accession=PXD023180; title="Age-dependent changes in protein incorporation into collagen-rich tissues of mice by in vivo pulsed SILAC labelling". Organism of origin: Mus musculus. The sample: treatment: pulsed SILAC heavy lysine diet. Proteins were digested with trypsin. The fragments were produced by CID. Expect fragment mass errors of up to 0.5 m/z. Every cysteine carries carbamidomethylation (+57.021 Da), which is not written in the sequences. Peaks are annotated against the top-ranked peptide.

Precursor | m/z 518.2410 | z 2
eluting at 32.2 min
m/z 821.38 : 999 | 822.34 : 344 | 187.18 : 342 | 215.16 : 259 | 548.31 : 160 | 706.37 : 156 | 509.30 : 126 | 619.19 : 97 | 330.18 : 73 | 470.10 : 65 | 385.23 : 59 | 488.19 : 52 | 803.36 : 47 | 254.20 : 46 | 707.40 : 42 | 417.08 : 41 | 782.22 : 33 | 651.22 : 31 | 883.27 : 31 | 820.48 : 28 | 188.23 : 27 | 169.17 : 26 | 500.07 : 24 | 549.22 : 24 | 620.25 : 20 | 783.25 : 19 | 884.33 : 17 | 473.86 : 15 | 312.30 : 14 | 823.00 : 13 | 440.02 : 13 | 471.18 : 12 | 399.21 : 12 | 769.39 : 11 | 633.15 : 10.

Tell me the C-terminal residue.
Lysine, i.e. K.

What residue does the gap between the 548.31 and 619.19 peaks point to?
The step is 70.88; alanine (A) has residue mass 71.04 and matches it.

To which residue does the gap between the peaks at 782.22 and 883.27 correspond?
The two peaks differ by 101.05; this matches threonine (T), residue mass 101.05.

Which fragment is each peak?
254.20 y2+ +TK(+6.02), 385.23 y3+ +M, 548.31 y4+ +Y, 619.19 y5+ +A, 706.37 y6+ +S, 821.38 y7+ +D, 215.16 b2+ +DV, 330.18 b3+ +D, 417.08 b4+ +S, 488.19 b5+ +A, 651.22 b6+ +Y, 782.22 b7+ +M, 883.27 b8+ +T, 803.36 y7-H2O+, 470.10 b5-H2O+, 187.18 a2+, 509.30 precursor-H2O++, 549.22 y4+ isotope, 620.25 y5+ isotope, 707.40 y6+ isotope, 783.25 b7+ isotope, 822.34 y7+ isotope, 884.33 b8+ isotope

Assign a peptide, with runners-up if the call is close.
{"DVDSAYMTK(+6.02)": 0.99}

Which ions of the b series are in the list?
b2, b3, b4, b5, b6, b7 and b8.

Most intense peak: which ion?
For m/z 821.38, the assignment is y7+: the last 7 residues (DSAYMTK), charge 1+.